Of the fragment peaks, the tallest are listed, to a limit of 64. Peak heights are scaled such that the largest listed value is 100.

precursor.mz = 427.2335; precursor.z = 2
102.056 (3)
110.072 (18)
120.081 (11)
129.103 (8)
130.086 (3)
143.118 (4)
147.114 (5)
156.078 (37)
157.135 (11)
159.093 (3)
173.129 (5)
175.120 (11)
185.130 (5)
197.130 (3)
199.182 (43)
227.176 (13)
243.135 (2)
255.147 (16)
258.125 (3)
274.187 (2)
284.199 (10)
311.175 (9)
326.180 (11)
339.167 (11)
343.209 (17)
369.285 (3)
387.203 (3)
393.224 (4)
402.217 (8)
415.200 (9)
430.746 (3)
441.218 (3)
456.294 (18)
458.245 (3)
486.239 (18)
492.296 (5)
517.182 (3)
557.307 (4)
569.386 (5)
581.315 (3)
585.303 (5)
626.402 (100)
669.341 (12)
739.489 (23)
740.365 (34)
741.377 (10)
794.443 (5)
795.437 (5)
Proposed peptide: IAD(-18.01)GIFVH
Confidence in the match: 85%
PTMs: dehydration on D3; Precursor error: +3.6 ppm; Backbone bonds with an ion: 5 of 7; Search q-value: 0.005; Source protein: Cobalamin (Vitamin B12)-binding domain protein (DEACI_1432, A0A8S0W7H8); Protein positions: 202-209; Protein's organism: Acididesulfobacillus acetoxydans; Residues whose order the peaks leave open: I1-A2, D3-G4
Annotated peaks: 110.072 -> imm(H), 120.081 -> imm(F), 156.078 -> y1, 157.135 -> a2, 185.130 -> b2, 255.147 -> y2, 311.175 -> a4, 339.167 -> b4, 402.217 -> y3, 415.200 -> D(-18.01)GIF internal, 581.315 -> b6-H2O, 669.341 -> y6

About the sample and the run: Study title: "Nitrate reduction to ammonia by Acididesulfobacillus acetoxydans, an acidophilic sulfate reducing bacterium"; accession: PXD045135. The sample was obtained from Acididesulfobacillus acetoxydans. The sample: strain: DSM 29876; material: cells; medium: anoxic basal medium with glycerol and yeast extract; time: mid-exponential phase; treatment: sulfate as electron acceptor (20 mM sulfate). The digestion used trypsin. Setup: Orbitrap Exploris 480, HCD.